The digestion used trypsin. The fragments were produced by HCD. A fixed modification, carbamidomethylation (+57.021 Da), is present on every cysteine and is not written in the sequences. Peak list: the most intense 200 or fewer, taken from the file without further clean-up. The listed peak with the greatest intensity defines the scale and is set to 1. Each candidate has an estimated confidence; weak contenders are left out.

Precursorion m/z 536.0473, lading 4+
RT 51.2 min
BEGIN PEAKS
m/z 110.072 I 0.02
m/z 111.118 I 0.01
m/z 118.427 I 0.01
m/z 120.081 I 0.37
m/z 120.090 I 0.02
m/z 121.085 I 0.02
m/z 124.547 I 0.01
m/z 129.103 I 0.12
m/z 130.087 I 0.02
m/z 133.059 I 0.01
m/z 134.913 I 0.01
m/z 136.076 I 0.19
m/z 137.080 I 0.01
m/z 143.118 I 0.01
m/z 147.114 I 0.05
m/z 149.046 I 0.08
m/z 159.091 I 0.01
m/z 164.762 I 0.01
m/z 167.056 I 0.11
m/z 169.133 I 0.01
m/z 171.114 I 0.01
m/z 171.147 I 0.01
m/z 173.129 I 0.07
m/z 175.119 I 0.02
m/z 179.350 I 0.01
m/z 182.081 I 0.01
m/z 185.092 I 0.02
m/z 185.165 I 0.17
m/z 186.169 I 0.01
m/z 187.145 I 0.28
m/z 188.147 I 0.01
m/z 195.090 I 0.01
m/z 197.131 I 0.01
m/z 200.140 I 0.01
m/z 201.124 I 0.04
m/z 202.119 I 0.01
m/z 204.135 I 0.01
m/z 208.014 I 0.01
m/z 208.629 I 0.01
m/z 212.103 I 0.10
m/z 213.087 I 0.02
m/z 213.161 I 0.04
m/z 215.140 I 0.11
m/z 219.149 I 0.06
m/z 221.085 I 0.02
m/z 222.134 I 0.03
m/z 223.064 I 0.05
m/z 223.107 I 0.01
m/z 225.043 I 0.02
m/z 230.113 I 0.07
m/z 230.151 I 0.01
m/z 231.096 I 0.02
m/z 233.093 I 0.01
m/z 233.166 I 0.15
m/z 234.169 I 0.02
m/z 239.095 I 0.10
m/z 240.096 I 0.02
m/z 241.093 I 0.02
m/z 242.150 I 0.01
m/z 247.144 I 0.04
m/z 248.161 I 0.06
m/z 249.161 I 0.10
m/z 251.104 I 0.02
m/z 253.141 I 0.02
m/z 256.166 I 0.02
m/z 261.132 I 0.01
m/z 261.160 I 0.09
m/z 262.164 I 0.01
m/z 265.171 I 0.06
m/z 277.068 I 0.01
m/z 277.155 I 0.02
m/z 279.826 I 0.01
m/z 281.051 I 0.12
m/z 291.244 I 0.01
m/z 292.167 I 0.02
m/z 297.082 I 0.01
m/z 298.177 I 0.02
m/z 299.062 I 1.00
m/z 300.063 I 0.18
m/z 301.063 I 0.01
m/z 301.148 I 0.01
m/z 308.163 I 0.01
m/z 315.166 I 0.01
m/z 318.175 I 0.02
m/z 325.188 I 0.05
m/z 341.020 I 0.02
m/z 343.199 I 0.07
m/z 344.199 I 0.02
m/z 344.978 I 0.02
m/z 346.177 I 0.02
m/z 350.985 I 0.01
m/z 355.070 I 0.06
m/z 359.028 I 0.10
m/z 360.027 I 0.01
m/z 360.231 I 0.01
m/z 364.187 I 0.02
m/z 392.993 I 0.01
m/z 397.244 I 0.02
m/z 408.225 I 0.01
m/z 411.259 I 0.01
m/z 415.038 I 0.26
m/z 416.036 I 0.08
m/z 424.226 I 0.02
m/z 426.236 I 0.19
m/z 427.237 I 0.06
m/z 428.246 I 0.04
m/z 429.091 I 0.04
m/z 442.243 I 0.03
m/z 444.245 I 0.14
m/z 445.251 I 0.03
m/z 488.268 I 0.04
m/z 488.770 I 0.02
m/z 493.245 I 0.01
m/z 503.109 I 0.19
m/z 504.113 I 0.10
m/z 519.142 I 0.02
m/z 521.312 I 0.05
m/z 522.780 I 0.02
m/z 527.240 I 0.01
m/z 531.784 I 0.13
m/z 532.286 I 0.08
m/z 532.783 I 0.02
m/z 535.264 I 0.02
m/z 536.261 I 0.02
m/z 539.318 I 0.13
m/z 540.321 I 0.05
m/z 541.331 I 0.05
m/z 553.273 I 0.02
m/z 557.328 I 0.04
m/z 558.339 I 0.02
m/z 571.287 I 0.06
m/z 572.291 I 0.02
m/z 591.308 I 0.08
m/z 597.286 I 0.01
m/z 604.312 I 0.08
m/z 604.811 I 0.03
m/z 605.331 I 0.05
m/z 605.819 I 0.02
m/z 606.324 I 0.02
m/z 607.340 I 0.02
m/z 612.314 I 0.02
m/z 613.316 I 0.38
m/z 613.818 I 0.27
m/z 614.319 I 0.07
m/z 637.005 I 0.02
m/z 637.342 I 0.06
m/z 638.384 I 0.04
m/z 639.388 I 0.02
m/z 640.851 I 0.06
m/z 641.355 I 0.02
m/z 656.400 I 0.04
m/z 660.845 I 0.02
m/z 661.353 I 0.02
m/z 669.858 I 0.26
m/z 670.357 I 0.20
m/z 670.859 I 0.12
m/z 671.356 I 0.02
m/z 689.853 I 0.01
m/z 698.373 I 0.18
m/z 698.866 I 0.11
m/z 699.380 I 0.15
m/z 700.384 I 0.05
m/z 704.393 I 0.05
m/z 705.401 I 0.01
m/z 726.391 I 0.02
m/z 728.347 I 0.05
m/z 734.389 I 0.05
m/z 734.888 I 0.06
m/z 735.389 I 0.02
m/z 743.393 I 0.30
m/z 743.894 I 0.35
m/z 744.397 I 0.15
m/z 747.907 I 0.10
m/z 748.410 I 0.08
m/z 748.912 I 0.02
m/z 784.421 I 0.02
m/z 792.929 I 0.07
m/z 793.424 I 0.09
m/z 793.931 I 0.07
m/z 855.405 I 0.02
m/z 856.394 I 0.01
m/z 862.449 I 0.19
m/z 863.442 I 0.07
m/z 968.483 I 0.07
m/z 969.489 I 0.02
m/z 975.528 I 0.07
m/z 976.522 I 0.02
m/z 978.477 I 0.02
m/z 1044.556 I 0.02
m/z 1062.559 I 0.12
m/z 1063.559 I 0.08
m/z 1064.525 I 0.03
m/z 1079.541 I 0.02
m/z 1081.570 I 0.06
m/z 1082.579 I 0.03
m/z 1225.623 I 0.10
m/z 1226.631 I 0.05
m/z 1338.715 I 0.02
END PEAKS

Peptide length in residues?
18 residues.

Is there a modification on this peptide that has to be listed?
No modifications to list.

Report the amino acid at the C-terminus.
Lysine (K)

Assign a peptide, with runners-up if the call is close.
  TIQTIVFLYSLYKEGHTK: 0.99

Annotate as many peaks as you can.
immonium H = 110.072, immonium F = 120.081, immonium F 13C = 121.085, y1-H2O+ = 129.103, y1-NH3+ = 130.087, immonium Y = 136.076, immonium Y 13C = 137.080, y1+ = 147.114, int. SL-CO = 173.129, int. IV-CO = 185.165, int. IV-CO 13C = 186.169, a2+ = 187.145, a2+ 13C = 188.147, int. GH = 195.090, b2-H2O+ = 197.131, int. SL = 201.124, int. QT-CO = 202.119, int. QT-H2O = 212.103, int. IV = 213.161, b2+ = 215.140, int. VF-CO = 219.149, int. YS-CO = 223.107, int. QT = 230.113, y2-H2O+ = 230.151, int. YS-H2O = 233.093, int. FL-CO = 233.166, int. FL-CO 13C = 234.169, int. IQ = 242.150, int. VF = 247.144, y2+ = 248.161, int. LY-CO = 249.161, int. YS = 251.104, int. FL = 261.160, int. FL 13C = 262.164, int. LY = 277.155, int. YK = 292.167, int. KEG = 315.166, b3-H2O+ = 325.188, b3+ = 343.199, b3+ 13C = 344.199, int. LYS-H2O = 346.177, int. IVF = 360.231, int. LYS = 364.187, y4-H2O+ = 424.226, b4-H2O+ = 426.236, b4-H2O+ 13C = 427.237, y4+ = 442.243, b4+ = 444.245, b4+ 13C = 445.251, y8++ = 488.268, y8++ 13C = 488.770, y9-H2O++ = 522.780, y9++ = 531.784, y9++ 13C = 532.286, y9++ 13C2 = 532.783, b5-H2O+ = 539.318, b5-H2O+ 13C = 540.321, y5-H2O+ = 553.273, b5+ = 557.328, y5+ = 571.287, y5+ 13C = 572.291, y10-H2O++ = 604.312, y10-H2O++ 13C = 604.811, y10++ = 613.316, y10++ 13C = 613.818, y10++ 13C2 = 614.319, b6-H2O+ = 638.384, b6-H2O+ 13C = 639.388, b6+ = 656.400, y11-H2O++ = 660.845, y11++ = 669.858, y11++ 13C = 670.357, y11++ 13C2 = 670.859, y11++ 13C3 = 671.356, y12-H2O++ = 734.389, y12-NH3++ = 734.888, y12-NH3++ 13C = 735.389, y12++ = 743.393, y12++ 13C = 743.894, y12++ 13C2 = 744.397, y13-NH3++ = 784.421, y13++ = 792.929, y13++ 13C = 793.424, y13++ 13C2 = 793.931, y7+ = 862.449, y8+ = 975.528, y8+ 13C = 976.522, y9-H2O+ = 1044.556, y9+ = 1062.559, y9+ 13C = 1063.559, y10+ = 1225.623, y10+ 13C = 1226.631, y11+ = 1338.715

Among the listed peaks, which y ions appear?
y1, y2, y4, y5, y7, y8, y9, y10, y11, y12 and y13.

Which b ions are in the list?
b2, b3, b4, b5 and b6.

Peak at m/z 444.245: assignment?
m/z 444.245 corresponds to b4+, i.e. the first 4 residues (TIQT), charge 1+.